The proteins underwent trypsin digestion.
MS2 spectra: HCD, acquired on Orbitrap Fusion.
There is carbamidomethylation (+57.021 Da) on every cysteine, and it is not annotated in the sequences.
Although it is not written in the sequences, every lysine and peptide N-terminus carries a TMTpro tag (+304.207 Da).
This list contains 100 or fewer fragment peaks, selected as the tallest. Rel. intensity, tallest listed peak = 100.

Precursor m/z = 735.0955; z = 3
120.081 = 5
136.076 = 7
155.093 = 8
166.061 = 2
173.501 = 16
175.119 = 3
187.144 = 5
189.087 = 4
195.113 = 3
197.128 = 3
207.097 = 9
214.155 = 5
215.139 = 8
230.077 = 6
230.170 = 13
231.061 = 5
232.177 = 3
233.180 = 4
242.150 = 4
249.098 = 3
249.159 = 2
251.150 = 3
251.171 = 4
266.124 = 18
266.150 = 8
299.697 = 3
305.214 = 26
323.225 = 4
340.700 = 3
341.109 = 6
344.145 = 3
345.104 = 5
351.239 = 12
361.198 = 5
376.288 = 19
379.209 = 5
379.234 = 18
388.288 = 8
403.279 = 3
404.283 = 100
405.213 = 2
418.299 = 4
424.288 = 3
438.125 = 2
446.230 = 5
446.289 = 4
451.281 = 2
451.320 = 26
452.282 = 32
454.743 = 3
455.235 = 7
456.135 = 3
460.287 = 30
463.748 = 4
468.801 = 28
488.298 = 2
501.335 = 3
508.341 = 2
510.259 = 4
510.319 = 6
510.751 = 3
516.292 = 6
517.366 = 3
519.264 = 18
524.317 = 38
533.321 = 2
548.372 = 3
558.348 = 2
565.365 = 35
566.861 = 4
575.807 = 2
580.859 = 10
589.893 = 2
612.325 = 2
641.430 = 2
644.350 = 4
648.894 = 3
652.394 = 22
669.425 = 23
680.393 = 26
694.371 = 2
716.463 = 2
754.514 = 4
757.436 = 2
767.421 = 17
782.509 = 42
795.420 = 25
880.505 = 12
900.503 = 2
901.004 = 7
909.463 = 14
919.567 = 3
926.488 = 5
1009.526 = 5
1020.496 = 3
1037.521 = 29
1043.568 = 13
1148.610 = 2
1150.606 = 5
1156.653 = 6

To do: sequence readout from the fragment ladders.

From precursor m/z 735.0955 and charge 3+, the neutral mass comes to 2202.265 Da.

From the C-terminus, the y series, with water plus one proton (19.018) as its origin:
y1 451.320: +432.302 = K(+304.21)
y2 565.365: +114.045 = N
y3 652.394: +87.029 = S
y4 767.421: +115.027 = D
y5 880.505: +113.084 = L/I
y6 1043.568: +163.063 = Y
y7 1156.653: +113.085 = L/I
End of the y ladder to MH+: 1046.62 = residues left unassigned

b series (read from the N-terminus; start 1.007, a proton):
b1 404.283: +403.276 = V with the terminal +304.21
b2 501.335: +97.052 = P
b4 669.425: +168.090 = tentatively A + P, order unknown
b5 782.509: +113.084 = L/I
b6 919.567: +137.058 = H

Between the cleavages of b 919.567 and y 1156.653, by the precursor mass: 128.06 = Q

Putting the steps together: VP[gap 168.090]LHQLYLDSNK. This is not a full sequence. Each L may be isoleucine.

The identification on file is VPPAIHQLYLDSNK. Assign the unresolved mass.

Gap 168.090 -> PA (168.090)
The whole peptide comes to 2202.266 Da, against 2202.265 measured.

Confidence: high
Marked peaks: 404.28 is b1 | 782.51 is b5 | 524.32 is b7++ | 565.37 is y2 | 460.29 is b6++ | 305.21 is tag ion | 451.32 is y1 | 669.43 is b4 | 652.39 is y3 | 376.29 is a1 | 266.12 is internal HQ | 379.23 is internal PPAI | 767.42 is y4 | 1043.57 is y6 | 880.51 is y5 | 580.86 is b8++ | 266.15 is internal PPA | 136.08 is imm(Y) | 1156.65 is y7 | 516.29 is internal PPAIH | 379.21 is internal IHQ | 214.16 is internal QL-CO | 754.51 is a5 | 644.35 is internal PPAIHQ | 242.15 is internal QL | 501.34 is b2 | 251.15 is internal IH | 195.11 is internal PP | 919.57 is b6 | 900.50 is y13++ | 451.28 is b6-H2O++ | 641.43 is a4 | 405.21 is internal QLY